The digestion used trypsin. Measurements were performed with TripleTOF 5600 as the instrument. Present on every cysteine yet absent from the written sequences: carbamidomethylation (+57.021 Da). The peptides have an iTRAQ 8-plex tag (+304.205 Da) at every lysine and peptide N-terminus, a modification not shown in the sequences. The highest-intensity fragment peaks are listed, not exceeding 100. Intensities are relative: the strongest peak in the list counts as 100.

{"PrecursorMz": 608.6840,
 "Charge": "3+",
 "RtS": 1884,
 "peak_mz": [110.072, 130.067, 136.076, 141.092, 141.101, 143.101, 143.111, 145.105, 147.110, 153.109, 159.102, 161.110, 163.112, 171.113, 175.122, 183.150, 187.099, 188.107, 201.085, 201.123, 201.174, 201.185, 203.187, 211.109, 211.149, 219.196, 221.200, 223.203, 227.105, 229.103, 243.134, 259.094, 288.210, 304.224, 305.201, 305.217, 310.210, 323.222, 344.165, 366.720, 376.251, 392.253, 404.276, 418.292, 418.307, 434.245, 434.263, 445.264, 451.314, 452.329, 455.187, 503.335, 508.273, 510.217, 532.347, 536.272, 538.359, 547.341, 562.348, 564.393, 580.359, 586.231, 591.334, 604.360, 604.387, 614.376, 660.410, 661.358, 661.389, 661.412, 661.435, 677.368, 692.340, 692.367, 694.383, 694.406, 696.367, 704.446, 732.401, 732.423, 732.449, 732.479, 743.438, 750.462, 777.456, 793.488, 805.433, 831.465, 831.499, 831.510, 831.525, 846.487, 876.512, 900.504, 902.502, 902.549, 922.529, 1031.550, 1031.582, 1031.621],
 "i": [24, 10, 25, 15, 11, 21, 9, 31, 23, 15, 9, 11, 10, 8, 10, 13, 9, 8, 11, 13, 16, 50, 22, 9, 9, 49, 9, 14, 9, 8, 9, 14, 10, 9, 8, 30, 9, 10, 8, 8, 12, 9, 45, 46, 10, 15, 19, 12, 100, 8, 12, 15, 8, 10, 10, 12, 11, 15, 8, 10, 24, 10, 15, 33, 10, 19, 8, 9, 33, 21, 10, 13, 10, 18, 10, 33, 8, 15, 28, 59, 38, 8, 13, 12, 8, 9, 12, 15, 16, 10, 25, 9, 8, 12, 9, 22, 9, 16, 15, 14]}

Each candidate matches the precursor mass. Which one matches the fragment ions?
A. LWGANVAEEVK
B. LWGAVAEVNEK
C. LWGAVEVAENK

B, which is LWGAVAEVNEK. Matching the b and y ions to the spectrum gives 6 for A, 11 for B and 7 for C.

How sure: very high
Assigned peaks:
- b1, 418.292
- y1, 451.314
- y2-H2O, 562.348
- y2, 580.359
- b2, 604.387
- b3, 661.389
- y3-NH3, 677.368
- y3, 694.406
- b4, 732.423
- b5, 831.499
- b6, 902.549
- y5, 922.529
- b7, 1031.582